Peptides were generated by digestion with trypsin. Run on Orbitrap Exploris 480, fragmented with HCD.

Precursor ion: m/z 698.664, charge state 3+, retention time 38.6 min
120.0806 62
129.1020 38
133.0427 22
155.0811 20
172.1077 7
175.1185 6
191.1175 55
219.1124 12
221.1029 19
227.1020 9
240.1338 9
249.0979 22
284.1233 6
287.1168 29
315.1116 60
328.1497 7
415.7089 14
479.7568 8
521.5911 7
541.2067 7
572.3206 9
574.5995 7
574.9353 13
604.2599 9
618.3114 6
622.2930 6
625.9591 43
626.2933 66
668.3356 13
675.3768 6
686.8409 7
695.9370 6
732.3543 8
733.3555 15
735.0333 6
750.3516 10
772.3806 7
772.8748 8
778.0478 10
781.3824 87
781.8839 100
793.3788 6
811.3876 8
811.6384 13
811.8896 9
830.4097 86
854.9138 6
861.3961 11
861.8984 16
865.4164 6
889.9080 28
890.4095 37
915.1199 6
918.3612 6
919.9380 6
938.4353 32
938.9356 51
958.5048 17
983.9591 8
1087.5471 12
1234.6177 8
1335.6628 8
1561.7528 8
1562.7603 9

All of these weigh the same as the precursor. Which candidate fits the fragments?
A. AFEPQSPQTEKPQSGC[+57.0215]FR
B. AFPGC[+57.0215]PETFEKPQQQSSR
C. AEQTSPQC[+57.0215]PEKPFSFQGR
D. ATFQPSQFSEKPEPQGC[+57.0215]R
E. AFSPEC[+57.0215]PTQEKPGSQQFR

B - AFPGC[+57.0215]PETFEKPQQQSSR.

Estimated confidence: 0.99
Annotated peaks: 175.1185 = y1, 733.3555 = y6, 830.4097 = y7, 415.7089 = y7++, 958.5048 = y8, 479.7568 = y8++, 1087.5471 = y9, 1234.6177 = y10, 1335.6628 = y11, 668.3356 = y11++, 1561.7528 = y13, 781.3824 = y13++, 861.3961 = y14++, 889.9080 = y15++, 938.4353 = y16++, 625.9591 = y16+++, 219.1124 = b2, 772.3806 = y13-H2O++, 772.8748 = y13-NH3++, 191.1175 = a2, 315.1116 = internal PGC[+57.0215], 328.1497 = internal PET, 541.2067 = internal PGC[+57.0215]PE, 604.2599 = internal PETFE, 732.3543 = internal PETFEK, 120.0806 = immonium F, 133.0427 = immonium C(cam), 626.2933 = y16+++ isotope, 781.8839 = y13++ isotope, 861.8984 = y14++ isotope, 890.4095 = y15++ isotope, 938.9356 = y16++ isotope, 1562.7603 = y13 isotope